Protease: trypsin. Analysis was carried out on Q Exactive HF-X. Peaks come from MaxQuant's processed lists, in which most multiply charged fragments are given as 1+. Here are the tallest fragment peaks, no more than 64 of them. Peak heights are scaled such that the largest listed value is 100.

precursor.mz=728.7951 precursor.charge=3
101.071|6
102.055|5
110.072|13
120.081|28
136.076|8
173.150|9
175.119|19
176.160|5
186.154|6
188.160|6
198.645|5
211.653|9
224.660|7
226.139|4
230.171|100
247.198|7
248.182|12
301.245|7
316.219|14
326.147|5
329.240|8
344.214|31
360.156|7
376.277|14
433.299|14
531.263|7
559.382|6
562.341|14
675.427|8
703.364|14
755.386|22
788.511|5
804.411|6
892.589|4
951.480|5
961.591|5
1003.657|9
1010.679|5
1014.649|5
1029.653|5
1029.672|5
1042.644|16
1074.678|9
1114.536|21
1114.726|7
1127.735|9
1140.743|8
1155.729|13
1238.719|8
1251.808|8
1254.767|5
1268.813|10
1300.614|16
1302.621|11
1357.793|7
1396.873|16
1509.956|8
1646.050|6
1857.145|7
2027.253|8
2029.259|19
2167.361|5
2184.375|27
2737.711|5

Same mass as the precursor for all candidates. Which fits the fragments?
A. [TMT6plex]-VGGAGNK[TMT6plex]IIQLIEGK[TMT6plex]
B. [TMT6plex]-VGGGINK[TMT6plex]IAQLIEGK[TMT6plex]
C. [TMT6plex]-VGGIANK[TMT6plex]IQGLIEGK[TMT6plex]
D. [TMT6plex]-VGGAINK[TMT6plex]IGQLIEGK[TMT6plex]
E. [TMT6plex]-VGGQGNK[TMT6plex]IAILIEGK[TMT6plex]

A fits best.

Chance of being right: 99%
Matched peaks:
cleaved tag 230.171
p 2184.375
b10 1396.873
b7 1042.644
y1 376.277
y2 433.299
y3 562.341
b8 1155.729
b9 1268.813
a8 1127.735
b11 1509.956
b1 329.240
y4 675.427
a1 301.245
Q immonium 101.071
a7 1014.649
y5 788.511
y7 1029.653
E immonium 102.055